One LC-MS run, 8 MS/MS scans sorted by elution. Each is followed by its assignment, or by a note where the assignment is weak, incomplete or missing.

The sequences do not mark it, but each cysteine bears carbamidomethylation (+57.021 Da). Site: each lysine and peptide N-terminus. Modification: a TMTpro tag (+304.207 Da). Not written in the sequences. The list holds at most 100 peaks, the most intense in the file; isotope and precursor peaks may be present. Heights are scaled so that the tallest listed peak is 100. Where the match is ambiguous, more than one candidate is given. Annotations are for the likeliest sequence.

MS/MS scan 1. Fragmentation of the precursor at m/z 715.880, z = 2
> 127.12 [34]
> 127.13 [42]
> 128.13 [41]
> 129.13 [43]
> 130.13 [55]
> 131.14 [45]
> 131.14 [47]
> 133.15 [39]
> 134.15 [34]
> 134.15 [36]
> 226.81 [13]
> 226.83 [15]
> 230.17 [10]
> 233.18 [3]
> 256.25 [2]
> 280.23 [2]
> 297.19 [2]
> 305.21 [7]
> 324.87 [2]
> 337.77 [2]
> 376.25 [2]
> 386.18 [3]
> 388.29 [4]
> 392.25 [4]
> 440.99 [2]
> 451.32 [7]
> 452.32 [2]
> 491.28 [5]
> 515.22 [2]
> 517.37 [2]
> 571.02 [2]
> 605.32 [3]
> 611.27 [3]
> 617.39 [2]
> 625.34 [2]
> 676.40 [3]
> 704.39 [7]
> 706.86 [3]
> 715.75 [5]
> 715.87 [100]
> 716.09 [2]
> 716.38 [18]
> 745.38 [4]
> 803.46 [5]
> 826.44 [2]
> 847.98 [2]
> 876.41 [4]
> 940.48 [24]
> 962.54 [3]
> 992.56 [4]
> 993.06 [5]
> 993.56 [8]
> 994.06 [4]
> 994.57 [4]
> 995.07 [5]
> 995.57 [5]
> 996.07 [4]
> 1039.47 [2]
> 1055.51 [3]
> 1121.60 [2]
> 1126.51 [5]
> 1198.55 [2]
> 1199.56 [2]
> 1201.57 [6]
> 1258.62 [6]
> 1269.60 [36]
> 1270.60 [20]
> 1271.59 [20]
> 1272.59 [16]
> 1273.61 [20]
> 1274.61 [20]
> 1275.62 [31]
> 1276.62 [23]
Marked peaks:
- y4, 386.18
- y5 +E, 515.22
- y8 +VVL, 826.44
- y9 +N, 940.48
- y10 +D, 1055.51
- b1 +A, 376.25
- b2 +D, 491.28
- b3 +N, 605.32
- b4 +V, 704.39
- b5 +V, 803.46
- y6-NH3, 611.27
- a4, 676.40
- whole tag, 305.21
- tag reporter, 127.12
- tag reporter, 127.13
- tag reporter, 128.13
- tag reporter, 129.13
- tag reporter, 130.13
- tag reporter, 131.14
- tag reporter, 131.14
- tag reporter, 133.15
- tag reporter, 134.15
- tag reporter, 134.15
Candidate sequences: {"ADNVVLEN(-nh3)GGR": 0.70}
Measured neutral mass: 1429.745 Da

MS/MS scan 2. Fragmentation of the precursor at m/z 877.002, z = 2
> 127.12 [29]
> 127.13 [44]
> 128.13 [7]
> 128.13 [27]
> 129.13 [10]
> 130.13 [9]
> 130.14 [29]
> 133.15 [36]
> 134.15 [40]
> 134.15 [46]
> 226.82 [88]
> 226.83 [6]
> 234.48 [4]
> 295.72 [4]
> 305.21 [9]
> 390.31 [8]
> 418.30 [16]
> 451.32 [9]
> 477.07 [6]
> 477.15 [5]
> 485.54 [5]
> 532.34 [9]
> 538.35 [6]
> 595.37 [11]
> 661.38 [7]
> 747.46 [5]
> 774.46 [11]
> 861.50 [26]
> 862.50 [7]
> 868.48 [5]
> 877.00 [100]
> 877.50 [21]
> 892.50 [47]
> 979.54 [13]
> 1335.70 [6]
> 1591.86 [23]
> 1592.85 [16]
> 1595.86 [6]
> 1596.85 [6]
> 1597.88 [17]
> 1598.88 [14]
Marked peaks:
- y1 +K, 451.32
- y2 +S, 538.35
- y3 +G, 595.37
- y6 +PAE, 892.50
- y7 +S, 979.54
- y10 +NT(fo)L, 1335.70
- b1 +L, 418.30
- b2 +N, 532.34
- b3 +T(fo), 661.38
- b4 +L, 774.46
- b5 +S, 861.50
- a1, 390.31
- prec-NH3^2, 868.48
- prec^2, 877.00
- whole tag, 305.21
- tag reporter, 127.12
- tag reporter, 127.13
- tag reporter, 128.13
- tag reporter, 128.13
- tag reporter, 129.13
- tag reporter, 130.13
- tag reporter, 130.14
- tag reporter, 133.15
- tag reporter, 134.15
- tag reporter, 134.15
- b5 isotope, 862.50
- prec^2 isotope, 877.50
Candidate sequences: {"LNT(fo)LSPAEGSK": 0.90}
Elemental formula: C64[13C]14H131N15[15N]4O25
Calculated monoisotopic mass: 1751.9915 Da
Measured neutral mass: 1751.989 Da

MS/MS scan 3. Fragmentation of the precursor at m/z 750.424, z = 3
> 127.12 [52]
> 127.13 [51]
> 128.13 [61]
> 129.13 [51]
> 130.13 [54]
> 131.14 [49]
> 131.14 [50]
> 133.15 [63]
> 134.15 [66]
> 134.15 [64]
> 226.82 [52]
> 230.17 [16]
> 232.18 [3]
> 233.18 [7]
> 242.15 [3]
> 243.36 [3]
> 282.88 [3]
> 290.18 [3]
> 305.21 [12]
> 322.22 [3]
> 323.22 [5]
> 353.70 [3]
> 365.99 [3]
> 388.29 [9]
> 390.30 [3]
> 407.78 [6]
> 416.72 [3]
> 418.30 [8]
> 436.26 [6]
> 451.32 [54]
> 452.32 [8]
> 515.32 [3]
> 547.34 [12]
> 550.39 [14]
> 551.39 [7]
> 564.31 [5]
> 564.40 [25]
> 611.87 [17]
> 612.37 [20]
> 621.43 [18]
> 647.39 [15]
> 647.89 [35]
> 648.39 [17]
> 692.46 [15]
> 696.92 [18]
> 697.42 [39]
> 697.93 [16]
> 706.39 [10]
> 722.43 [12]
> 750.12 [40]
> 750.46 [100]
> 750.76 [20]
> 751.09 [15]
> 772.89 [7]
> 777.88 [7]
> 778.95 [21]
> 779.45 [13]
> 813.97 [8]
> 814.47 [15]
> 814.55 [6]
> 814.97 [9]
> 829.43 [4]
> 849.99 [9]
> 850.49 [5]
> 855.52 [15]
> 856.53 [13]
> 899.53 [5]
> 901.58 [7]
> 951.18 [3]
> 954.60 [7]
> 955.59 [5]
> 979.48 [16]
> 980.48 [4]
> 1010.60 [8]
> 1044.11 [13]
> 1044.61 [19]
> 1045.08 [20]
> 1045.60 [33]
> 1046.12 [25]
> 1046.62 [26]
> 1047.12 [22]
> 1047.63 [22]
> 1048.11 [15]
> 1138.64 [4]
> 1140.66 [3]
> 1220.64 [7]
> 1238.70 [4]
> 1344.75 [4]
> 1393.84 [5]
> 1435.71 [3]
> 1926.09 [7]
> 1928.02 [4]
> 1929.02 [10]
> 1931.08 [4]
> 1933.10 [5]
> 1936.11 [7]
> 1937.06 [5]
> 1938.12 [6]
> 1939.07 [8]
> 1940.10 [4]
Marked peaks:
- y1 +K, 451.32
- y2 +L, 564.40
- y4 +HL, 814.55
- y4^2, 407.78
- y5 +S, 901.58
- y6^2 +Q, 515.32
- b1 +M, 436.26
- b2 +Q, 564.31
- b4 +AA, 706.39
- b7 +SGQ(deam), 979.48
- b9 +LQ, 1220.64
- b11 +QS, 1435.71
- y7-NH3, 1140.66
- b12-H2O^2, 777.88
- whole tag, 305.21
- tag reporter, 127.12
- tag reporter, 127.13
- tag reporter, 128.13
- tag reporter, 129.13
- tag reporter, 130.13
- tag reporter, 131.14
- tag reporter, 131.14
- tag reporter, 133.15
- tag reporter, 134.15
- tag reporter, 134.15
- y1 isotope, 452.32
- b7 isotope, 980.48
Candidate sequences: {"MQAASGQ(deam)LQQSHLLK": 0.95}
Elemental formula: C85[13C]14H167N23[15N]4O29S
Calculated monoisotopic mass: 2248.2495 Da
Measured neutral mass: 2248.250 Da

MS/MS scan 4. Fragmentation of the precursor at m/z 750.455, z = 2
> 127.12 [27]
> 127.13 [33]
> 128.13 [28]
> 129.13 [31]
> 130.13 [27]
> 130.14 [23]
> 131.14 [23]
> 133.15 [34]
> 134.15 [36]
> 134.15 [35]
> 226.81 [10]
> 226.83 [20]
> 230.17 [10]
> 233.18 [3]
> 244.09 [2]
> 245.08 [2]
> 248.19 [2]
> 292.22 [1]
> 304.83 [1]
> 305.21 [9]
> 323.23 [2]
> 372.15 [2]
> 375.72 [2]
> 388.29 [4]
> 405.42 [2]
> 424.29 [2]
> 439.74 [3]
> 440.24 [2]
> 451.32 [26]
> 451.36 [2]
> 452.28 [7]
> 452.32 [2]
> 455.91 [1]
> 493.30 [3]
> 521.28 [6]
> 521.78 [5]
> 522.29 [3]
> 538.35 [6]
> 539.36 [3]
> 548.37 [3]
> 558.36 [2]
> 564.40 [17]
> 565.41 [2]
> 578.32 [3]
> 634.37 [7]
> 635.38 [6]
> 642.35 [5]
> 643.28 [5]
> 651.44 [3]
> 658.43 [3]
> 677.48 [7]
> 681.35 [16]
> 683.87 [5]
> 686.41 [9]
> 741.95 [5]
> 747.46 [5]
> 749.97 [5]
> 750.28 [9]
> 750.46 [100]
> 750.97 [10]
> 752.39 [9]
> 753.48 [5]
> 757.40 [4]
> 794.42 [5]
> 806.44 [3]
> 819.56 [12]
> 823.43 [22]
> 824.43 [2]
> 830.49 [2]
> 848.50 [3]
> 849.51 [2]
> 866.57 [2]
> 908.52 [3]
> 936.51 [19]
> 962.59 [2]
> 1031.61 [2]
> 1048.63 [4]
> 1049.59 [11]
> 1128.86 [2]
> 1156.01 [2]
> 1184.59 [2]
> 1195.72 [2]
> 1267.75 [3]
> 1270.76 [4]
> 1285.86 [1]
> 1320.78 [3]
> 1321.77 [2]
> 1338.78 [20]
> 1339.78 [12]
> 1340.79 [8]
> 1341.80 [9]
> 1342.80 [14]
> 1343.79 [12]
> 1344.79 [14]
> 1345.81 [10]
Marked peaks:
- y1 +K, 451.32
- y2 +I, 564.40
- y3 +I, 677.48
- y5 +AA, 819.56
- y7 +NN(deam), 1048.63
- b1 +F, 452.28
- b3 +NN(deam), 681.35
- b4 +A, 752.39
- b5 +A, 823.43
- b6 +I, 936.51
- b7 +I, 1049.59
- y7-NH3, 1031.61
- a1, 424.29
- prec-NH3^2, 741.95
- int NN(deam)AA, 372.15
- whole tag, 305.21
- tag reporter, 127.12
- tag reporter, 127.13
- tag reporter, 128.13
- tag reporter, 129.13
- tag reporter, 130.13
- tag reporter, 130.14
- tag reporter, 131.14
- tag reporter, 133.15
- tag reporter, 134.15
- tag reporter, 134.15
- y1 isotope, 452.32
- y2 isotope, 565.41
- b5 isotope, 824.43
Candidate sequences: {"FNN(deam)AAIIK": 0.90, "FN(deam)NAAIIK": 0.05}
Elemental formula: C57[13C]14H116N12[15N]4O18
Calculated monoisotopic mass: 1498.9005 Da
Measured neutral mass: 1498.895 Da

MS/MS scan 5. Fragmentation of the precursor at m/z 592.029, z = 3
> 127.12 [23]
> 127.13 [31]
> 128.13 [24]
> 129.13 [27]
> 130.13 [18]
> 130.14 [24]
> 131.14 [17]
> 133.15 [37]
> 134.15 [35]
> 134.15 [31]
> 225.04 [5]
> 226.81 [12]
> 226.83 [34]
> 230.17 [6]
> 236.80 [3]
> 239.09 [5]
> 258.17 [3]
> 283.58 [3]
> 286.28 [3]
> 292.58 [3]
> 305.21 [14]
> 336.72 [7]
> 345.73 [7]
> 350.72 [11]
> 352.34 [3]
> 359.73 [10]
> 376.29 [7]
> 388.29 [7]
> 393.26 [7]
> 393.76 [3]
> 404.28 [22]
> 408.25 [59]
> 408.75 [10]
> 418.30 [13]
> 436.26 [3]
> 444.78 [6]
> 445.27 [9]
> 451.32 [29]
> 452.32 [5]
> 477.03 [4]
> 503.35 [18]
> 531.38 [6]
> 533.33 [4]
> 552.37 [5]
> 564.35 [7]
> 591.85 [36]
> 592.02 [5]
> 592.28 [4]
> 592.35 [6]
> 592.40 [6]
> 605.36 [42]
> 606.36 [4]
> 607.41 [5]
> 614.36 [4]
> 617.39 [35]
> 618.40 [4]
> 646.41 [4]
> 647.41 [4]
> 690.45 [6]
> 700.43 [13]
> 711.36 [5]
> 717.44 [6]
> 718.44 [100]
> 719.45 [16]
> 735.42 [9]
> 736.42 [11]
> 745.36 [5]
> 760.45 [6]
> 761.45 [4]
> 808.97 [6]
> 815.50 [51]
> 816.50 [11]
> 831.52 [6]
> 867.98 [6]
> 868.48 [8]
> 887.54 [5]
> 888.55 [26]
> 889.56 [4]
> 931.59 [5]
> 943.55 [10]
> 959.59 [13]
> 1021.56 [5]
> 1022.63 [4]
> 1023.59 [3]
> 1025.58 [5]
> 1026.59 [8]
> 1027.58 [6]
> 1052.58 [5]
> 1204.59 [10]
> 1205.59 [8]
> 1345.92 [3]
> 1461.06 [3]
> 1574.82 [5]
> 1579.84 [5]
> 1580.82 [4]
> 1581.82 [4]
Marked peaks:
- y1 +K, 451.32
- y3 +D(-h2o)G, 605.36
- y4^2 +I, 359.73
- y5 +P, 815.50
- y5^2, 408.25
- y7 +GA, 943.55
- b1 +V, 404.28
- b2 +V, 503.35
- b3 +N, 617.39
- b4 +T, 718.44
- b5 +L, 831.52
- b6 +G, 888.55
- b7 +A, 959.59
- y4-H2O^2, 350.72
- b4-H2O, 700.43
- a1, 376.29
- a4, 690.45
- a7, 931.59
- prec^2, 887.54
- whole tag, 305.21
- tag reporter, 127.12
- tag reporter, 127.13
- tag reporter, 128.13
- tag reporter, 129.13
- tag reporter, 130.13
- tag reporter, 130.14
- tag reporter, 131.14
- tag reporter, 133.15
- tag reporter, 134.15
- tag reporter, 134.15
- y5^2 isotope, 408.75
- y1 isotope, 452.32
- y3 isotope, 606.36
- b3 isotope, 618.40
- y5 isotope, 816.50
Candidate sequences: {"VVNTLGAPID(-h2o)GK": 0.80}
Measured neutral mass: 1773.065 Da

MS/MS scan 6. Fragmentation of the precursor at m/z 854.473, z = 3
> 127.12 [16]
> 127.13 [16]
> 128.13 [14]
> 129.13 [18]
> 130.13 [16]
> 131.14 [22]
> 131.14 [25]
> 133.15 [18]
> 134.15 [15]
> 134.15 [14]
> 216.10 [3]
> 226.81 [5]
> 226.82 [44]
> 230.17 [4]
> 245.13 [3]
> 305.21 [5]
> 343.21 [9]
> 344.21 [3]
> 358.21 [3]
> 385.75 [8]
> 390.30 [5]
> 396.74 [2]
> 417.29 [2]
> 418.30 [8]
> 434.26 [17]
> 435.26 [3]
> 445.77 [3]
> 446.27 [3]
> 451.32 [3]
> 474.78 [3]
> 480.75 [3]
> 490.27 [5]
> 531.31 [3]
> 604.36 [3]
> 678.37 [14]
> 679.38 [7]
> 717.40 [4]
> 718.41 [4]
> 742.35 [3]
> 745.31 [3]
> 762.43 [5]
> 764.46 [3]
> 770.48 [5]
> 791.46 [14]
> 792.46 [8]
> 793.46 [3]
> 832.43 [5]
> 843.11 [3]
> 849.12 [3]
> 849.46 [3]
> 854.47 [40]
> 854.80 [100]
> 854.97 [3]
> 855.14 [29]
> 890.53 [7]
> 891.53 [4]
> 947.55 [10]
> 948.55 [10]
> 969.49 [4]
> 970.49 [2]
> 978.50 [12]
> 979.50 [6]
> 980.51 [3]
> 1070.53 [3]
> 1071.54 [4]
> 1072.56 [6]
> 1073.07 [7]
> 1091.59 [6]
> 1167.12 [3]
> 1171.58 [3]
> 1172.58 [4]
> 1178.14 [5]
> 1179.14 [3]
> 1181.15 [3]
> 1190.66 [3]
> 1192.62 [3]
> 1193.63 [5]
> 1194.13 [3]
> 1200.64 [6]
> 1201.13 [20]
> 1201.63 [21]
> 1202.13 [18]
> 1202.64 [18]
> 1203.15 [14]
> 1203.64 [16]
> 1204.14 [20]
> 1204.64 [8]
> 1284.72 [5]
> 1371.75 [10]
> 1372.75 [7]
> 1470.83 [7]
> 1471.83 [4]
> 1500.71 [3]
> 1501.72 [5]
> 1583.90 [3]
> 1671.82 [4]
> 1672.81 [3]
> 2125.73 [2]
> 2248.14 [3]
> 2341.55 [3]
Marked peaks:
- y3 +YKR, 770.48
- y3^2, 385.75
- y8, 1284.72
- y9 +S, 1371.75
- y10 +V, 1470.83
- y11 +I, 1583.90
- y17^2, 1072.56
- b1 +I, 418.30
- b3 +S(fo)A, 604.36
- b5 +SA, 762.43
- b7 +SE, 978.50
- b8 +I, 1091.59
- b9 +V, 1190.66
- y4-H2O^2, 434.26
- a1, 390.30
- whole tag, 305.21
- tag reporter, 127.12
- tag reporter, 127.13
- tag reporter, 128.13
- tag reporter, 129.13
- tag reporter, 130.13
- tag reporter, 131.14
- tag reporter, 131.14
- tag reporter, 133.15
- tag reporter, 134.15
- tag reporter, 134.15
- b7 isotope, 979.50
- b7 2nd isotope, 980.51
- y17^2 isotope, 1073.07
- y9 isotope, 1372.75
- y10 isotope, 1471.83
Candidate sequences: {"IS(fo)ASASEIVSGTLQDYKR": 0.35}
Measured neutral mass: 2560.397 Da

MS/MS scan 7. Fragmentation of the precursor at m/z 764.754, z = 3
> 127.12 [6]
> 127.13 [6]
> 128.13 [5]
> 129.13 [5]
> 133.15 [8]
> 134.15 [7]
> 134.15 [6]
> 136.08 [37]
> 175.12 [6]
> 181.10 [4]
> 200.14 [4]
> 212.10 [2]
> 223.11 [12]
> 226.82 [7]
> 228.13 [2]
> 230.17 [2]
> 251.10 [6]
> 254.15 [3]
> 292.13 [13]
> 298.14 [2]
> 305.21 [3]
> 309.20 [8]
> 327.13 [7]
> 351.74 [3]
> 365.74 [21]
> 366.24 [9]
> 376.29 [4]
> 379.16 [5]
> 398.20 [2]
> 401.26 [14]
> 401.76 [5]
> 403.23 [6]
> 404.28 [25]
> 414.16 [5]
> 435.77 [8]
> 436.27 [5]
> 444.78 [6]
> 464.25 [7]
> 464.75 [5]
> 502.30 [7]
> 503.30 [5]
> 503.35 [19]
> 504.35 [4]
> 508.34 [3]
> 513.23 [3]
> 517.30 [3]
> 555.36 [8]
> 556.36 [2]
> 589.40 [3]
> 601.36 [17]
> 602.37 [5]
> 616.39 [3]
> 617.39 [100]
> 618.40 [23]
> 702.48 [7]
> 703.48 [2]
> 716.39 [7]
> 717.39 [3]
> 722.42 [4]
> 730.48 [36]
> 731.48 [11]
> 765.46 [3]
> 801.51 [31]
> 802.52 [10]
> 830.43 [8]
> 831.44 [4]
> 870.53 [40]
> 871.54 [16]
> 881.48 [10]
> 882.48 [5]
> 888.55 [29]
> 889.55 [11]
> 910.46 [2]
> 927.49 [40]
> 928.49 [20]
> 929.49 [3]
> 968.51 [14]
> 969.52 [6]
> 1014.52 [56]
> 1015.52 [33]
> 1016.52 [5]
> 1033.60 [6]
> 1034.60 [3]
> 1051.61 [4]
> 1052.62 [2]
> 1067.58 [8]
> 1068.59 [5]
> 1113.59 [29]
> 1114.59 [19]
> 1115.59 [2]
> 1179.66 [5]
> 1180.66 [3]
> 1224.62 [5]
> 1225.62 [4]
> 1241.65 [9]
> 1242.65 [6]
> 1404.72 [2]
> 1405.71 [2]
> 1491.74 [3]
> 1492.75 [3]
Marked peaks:
- y1 +R, 175.12
- y3 +S(fo)I, 403.23
- y4 +V, 502.30
- y5 +V, 601.36
- y6 +D, 716.39
- y7 +N, 830.43
- y8 +P, 927.49
- y8^2, 464.25
- y9 +S, 1014.52
- y10 +V, 1113.59
- y11 +Q, 1241.65
- y12 +Y, 1404.72
- y13 +S, 1491.74
- b1 +V, 404.28
- b2 +V, 503.35
- b3 +N, 617.39
- b4 +I, 730.48
- b5 +A, 801.51
- b6 +S, 888.55
- b7 +Y, 1051.61
- b8 +Q, 1179.66
- y8-NH3, 910.46
- y11-NH3, 1224.62
- b6-H2O, 870.53
- b7-H2O, 1033.60
- a1, 376.29
- a3, 589.40
- a4, 702.48
- int NI-CO, 200.14
- int PN, 212.10
- int SY-CO, 223.11
- int NI, 228.13
- int SY, 251.10
- int YQ, 292.13
- int PND, 327.13
- int SYQ, 379.16
- int VSPN, 398.20
- int SPND, 414.16
- Y immonium, 136.08
- whole tag, 305.21
- tag reporter, 127.12
- tag reporter, 127.13
- tag reporter, 128.13
- tag reporter, 129.13
- tag reporter, 133.15
- tag reporter, 134.15
- tag reporter, 134.15
- y8^2 isotope, 464.75
- b2 isotope, 504.35
- y5 isotope, 602.37
- b3 isotope, 618.40
- a4 isotope, 703.48
- y6 isotope, 717.39
- b4 isotope, 731.48
- b5 isotope, 802.52
- y7 isotope, 831.44
- b6-H2O isotope, 871.54
- b6 isotope, 889.55
- y8 isotope, 928.49
- y8 2nd isotope, 929.49
- y9 isotope, 1015.52
- y9 2nd isotope, 1016.52
- b7-H2O isotope, 1034.60
- b7 isotope, 1052.62
- y10 isotope, 1114.59
- y10 2nd isotope, 1115.59
- b8 isotope, 1180.66
- y11-NH3 isotope, 1225.62
- y11 isotope, 1242.65
- y12 isotope, 1405.71
- y13 isotope, 1492.75
Candidate sequences: {"VVNIASYQVSPNDVVS(fo)IR": 0.90}
Elemental formula: C95[13C]7H167N25[15N]2O32
Calculated monoisotopic mass: 2291.2446 Da
Measured neutral mass: 2291.240 Da

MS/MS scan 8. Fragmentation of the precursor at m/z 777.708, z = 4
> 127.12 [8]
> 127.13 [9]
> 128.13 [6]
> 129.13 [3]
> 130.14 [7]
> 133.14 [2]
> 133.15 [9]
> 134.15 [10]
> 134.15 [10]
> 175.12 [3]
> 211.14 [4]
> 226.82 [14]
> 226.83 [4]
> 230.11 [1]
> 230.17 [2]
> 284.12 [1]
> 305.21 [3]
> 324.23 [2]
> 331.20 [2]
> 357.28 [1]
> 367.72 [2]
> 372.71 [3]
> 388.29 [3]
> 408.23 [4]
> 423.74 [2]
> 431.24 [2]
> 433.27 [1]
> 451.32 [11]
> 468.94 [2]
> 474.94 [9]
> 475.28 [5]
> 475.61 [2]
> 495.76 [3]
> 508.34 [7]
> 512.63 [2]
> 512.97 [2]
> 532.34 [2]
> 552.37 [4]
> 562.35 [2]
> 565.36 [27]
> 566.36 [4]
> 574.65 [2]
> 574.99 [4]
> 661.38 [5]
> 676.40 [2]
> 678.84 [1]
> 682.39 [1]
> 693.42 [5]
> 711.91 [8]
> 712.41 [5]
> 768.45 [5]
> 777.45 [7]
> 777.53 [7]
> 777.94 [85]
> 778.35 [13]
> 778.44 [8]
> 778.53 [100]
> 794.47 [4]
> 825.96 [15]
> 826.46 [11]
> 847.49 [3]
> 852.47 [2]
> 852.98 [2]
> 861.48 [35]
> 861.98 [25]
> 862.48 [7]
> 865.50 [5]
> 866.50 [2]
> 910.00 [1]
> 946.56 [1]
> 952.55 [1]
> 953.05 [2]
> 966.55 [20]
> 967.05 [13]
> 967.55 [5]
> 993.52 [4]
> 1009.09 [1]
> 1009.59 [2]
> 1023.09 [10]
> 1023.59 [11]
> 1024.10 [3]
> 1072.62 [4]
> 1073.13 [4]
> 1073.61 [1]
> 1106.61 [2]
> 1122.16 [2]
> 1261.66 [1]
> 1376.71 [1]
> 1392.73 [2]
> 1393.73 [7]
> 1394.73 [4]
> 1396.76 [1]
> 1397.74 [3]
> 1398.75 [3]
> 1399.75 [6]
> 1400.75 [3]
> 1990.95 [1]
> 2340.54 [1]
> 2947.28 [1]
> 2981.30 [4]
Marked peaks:
- y1 +K, 451.32
- y2 +G, 508.34
- y3 +G, 565.36
- y4 +Q, 693.42
- y5 +T, 794.47
- y6 +A, 865.50
- b2 +GA, 433.27
- b3 +V, 532.34
- b4 +E, 661.38
- b8^2, 711.91
- b9^2 +L, 768.45
- b10^2 +D, 825.96
- b11^2 +A, 861.48
- b12^2 +P, 910.00
- b13^2 +L, 966.55
- b14^2 +I, 1023.09
- b15^2 +V, 1072.62
- b16^2 +V, 1122.16
- y4-NH3, 676.40
- y7-H2O, 946.56
- b11-H2O^2, 852.47
- int PL, 211.14
- int TQ, 230.11
- int DAP, 284.12
- int PLI, 324.23
- int EK, 562.35
- whole tag, 305.21
- tag reporter, 127.12
- tag reporter, 127.13
- tag reporter, 128.13
- tag reporter, 129.13
- tag reporter, 130.14
- tag reporter, 133.14
- tag reporter, 133.15
- tag reporter, 134.15
- tag reporter, 134.15
- y3 isotope, 566.36
- b8^2 isotope, 712.41
- b10^2 isotope, 826.46
- b11^2 isotope, 861.98
- b11^2 2nd isotope, 862.48
- y6 isotope, 866.50
- b13^2 isotope, 967.05
- b13^2 2nd isotope, 967.55
- b14^2 isotope, 1023.59
- b14^2 2nd isotope, 1024.10
- b15^2 isotope, 1073.13
Candidate sequences: {"GAVET(fo)AEKLDAPLIVVATQGGK": 0.85}
Elemental formula: C120[13C]21H238N28[15N]6O42
Calculated monoisotopic mass: 3106.8060 Da
Measured neutral mass: 3106.803 Da

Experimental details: Peptides were produced with trypsin as the protease. Instrument for these spectra: Orbitrap Fusion Lumos.